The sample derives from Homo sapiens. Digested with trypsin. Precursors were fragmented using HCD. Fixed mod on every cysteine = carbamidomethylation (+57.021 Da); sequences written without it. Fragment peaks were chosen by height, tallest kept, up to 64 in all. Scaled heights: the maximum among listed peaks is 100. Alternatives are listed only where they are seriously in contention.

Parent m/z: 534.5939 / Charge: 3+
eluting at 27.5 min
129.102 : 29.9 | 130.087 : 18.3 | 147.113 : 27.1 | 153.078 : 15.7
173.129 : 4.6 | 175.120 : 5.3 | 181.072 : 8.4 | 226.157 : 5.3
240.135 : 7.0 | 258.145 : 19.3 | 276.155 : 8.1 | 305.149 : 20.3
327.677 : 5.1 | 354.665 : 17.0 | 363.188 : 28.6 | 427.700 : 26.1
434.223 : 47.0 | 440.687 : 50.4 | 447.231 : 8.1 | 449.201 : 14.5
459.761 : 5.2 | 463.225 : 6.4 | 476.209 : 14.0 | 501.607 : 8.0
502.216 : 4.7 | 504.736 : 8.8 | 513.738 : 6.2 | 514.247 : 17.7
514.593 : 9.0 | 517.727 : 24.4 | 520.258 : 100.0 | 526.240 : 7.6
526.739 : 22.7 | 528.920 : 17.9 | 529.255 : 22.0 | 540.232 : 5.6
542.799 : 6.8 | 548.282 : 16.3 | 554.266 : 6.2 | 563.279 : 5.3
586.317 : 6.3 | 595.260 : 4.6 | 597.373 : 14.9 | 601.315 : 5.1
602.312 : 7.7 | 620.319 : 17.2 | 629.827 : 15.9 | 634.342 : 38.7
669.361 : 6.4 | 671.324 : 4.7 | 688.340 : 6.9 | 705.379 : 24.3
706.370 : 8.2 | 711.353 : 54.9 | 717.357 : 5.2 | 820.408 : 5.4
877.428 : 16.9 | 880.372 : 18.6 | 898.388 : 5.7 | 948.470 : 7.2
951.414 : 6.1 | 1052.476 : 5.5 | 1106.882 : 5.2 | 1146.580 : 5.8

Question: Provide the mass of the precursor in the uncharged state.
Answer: In daltons, 1600.760, from (m/z − 1.00728) × 3.

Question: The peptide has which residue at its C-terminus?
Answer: It is lysine (K).

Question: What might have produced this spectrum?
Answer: (+43.01)-HYRGPAGDATVASEK 99%

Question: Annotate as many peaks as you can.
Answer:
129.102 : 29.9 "y1-18" | 130.087 : 18.3 "y1-17" | 147.113 : 27.1 "y1" | 153.078 : 15.7 "a1"
173.129 : 4.6 "n/a" | 175.120 : 5.3 "n/a" | 181.072 : 8.4 "b1" | 226.157 : 5.3 "n/a"
240.135 : 7.0 "n/a" | 258.145 : 19.3 "y2-18" | 276.155 : 8.1 "y2" | 305.149 : 20.3 "n/a"
327.677 : 5.1 "n/a" | 354.665 : 17.0 "b6-17^2" | 363.188 : 28.6 "y3" | 427.700 : 26.1 "n/a"
434.223 : 47.0 "y4" | 440.687 : 50.4 "b8-17^2" | 447.231 : 8.1 "n/a" | 449.201 : 14.5 "b8^2"
459.761 : 5.2 "n/a" | 463.225 : 6.4 "n/a" | 476.209 : 14.0 "b9-17^2" | 501.607 : 8.0 "n/a"
502.216 : 4.7 "n/a" | 504.736 : 8.8 "n/a" | 513.738 : 6.2 "n/a" | 514.247 : 17.7 "n/a"
514.593 : 9.0 "n/a" | 517.727 : 24.4 "n/a" | 520.258 : 100.0 "n/a" | 526.240 : 7.6 "b10-18^2"
526.739 : 22.7 "n/a" | 528.920 : 17.9 "prec-17^3" | 529.255 : 22.0 "prec-17^3 M+1" | 540.232 : 5.6 "b4-17"
542.799 : 6.8 "n/a" | 548.282 : 16.3 "n/a" | 554.266 : 6.2 "n/a" | 563.279 : 5.3 "n/a"
586.317 : 6.3 "n/a" | 595.260 : 4.6 "n/a" | 597.373 : 14.9 "n/a" | 601.315 : 5.1 "n/a"
602.312 : 7.7 "n/a" | 620.319 : 17.2 "n/a" | 629.827 : 15.9 "y13^2" | 634.342 : 38.7 "y6"
669.361 : 6.4 "n/a" | 671.324 : 4.7 "n/a" | 688.340 : 6.9 "n/a" | 705.379 : 24.3 "y7"
706.370 : 8.2 "n/a" | 711.353 : 54.9 "y14^2" | 717.357 : 5.2 "n/a" | 820.408 : 5.4 "y8"
877.428 : 16.9 "y9" | 880.372 : 18.6 "b8-17" | 898.388 : 5.7 "n/a" | 948.470 : 7.2 "y10"
951.414 : 6.1 "b9-17" | 1052.476 : 5.5 "n/a" | 1106.882 : 5.2 "n/a" | 1146.580 : 5.8 "n/a"

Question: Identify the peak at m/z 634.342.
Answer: mz=634.342; ion=y6; description=the last 6 residues (TVASEK), charge 1+

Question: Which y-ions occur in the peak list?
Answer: y1, y2, y3, y4, y6, y7, y8, y9, y10, y13 and y14.

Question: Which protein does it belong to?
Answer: Neutral amino acid transporter B(0) (SLC1A5, Q15758), residues 523 to 537.